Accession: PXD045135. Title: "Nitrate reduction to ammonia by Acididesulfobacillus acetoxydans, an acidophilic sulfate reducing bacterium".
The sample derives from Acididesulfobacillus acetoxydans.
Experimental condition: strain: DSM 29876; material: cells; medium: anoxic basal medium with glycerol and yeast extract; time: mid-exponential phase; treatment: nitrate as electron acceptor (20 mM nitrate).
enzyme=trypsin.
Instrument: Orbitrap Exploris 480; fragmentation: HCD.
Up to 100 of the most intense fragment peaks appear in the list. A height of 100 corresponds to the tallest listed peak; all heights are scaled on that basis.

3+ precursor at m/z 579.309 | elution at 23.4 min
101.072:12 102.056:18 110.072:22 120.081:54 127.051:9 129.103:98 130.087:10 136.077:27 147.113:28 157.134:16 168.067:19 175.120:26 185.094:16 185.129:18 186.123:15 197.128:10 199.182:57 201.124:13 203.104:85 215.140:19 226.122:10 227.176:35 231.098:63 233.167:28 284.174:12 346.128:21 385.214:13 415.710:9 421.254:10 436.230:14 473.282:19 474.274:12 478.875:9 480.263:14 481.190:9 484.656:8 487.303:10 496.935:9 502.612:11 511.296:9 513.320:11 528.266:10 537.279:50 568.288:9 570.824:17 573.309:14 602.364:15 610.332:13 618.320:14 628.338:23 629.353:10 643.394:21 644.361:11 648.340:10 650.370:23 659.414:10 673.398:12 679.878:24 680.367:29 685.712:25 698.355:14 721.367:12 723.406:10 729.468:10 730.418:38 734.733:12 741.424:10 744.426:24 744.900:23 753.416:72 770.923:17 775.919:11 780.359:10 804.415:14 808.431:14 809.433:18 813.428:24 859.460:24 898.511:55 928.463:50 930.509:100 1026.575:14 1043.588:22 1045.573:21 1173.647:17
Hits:
1. TEFGKFGDLLDKTHK | very high
Modified residues: none
Chemical formula: C79H122N20O24
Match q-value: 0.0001
From protein: DNA recombination RmuC (DEACI_4032, A0A8S0WA76)
Protein positions: 367-381
Species: Acididesulfobacillus acetoxydans
Peak identities: 102.056 -> imm(E), 110.072 -> imm(H), 120.081 -> imm(F), 129.103 -> y1-H2O+, 130.087 -> y1-NH3+, 147.113 -> y1+, 203.104 -> a2+, 231.098 -> b2+, 284.174 -> y2+, 385.214 -> y3+, 480.263 -> internal FGKF, 502.612 -> y13+++, 513.320 -> y4+, 573.309 -> parent-H2O+++, 610.332 -> y5-H2O+, 628.338 -> y5+, 679.878 -> y12++, 723.406 -> y6-H2O+, 741.424 -> y6+, 744.900 -> y13-NH3++, 753.416 -> y13++, 809.433 -> y14-NH3++, 1026.575 -> y9+, 1173.647 -> y10+